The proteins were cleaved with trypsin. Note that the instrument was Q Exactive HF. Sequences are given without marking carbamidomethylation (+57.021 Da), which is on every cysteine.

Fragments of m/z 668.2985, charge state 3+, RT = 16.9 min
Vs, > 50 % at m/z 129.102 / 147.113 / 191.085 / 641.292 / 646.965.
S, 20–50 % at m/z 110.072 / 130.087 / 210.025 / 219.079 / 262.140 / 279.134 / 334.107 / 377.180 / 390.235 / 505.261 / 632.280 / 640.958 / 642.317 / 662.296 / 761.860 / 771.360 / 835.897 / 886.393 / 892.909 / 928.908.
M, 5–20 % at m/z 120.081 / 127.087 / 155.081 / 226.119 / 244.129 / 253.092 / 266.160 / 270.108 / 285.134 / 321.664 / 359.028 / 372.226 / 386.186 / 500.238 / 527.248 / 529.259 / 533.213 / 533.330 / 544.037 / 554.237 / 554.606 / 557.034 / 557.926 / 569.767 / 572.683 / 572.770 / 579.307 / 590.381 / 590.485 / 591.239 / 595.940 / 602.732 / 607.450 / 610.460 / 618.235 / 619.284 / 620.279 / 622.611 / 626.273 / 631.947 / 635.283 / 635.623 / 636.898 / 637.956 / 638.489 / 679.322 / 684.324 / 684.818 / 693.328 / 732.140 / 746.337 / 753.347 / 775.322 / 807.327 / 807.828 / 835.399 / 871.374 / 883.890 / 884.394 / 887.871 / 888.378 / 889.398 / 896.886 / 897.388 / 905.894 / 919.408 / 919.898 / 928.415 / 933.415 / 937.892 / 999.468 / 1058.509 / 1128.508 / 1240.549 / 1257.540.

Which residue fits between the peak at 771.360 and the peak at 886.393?
The gap amounts to 115.033; the matching residue is aspartate (D) at residue mass 115.027.

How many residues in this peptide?
It has 16 residues.

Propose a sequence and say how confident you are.
M(ox)ADFHKEELDEHDKDK
Certainty: almost certain

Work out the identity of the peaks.
imm(H) 110.072, imm(F) 120.081, y1-H2O 129.102, y1-NH3 130.087, y1 147.113, b2-CH4SO 155.081, a2 191.085, b2 219.079, y2-H2O 244.129, internal HD 253.092, y2 262.140, internal HK 266.160, b3-CH4SO 270.108, internal FH 285.134, y5²⁺ 321.664, b3 334.107, y3-H2O 372.226, y6-H2O²⁺ 377.180, y6²⁺ 386.186, y3 390.235, y8²⁺ 500.238, y4 505.261, b5-CH4SO 554.237, b5 618.235, y15³⁺ 619.284, y10-H2O²⁺ 620.279, y5 642.317, p-CH4SO³⁺ 646.965, p-H2O³⁺ 662.296, y11-H2O²⁺ 684.324, y11-NH3²⁺ 684.818, y11²⁺ 693.328, b6 746.337, y6-H2O 753.347, y12²⁺ 761.860, y6 771.360, b13²⁺ 807.327, y13²⁺ 835.399, y13²⁺ isotope 835.897, b14²⁺ 871.374, y14-H2O²⁺ 883.890, y14-NH3²⁺ 884.394, y7 886.393, y14²⁺ 892.909, y15-H2O²⁺ 919.408, b15-H2O²⁺ 919.898, y15²⁺ 928.415, b15²⁺ 928.908, y8 999.468, y9 1128.508, y10-NH3 1240.549, y10 1257.540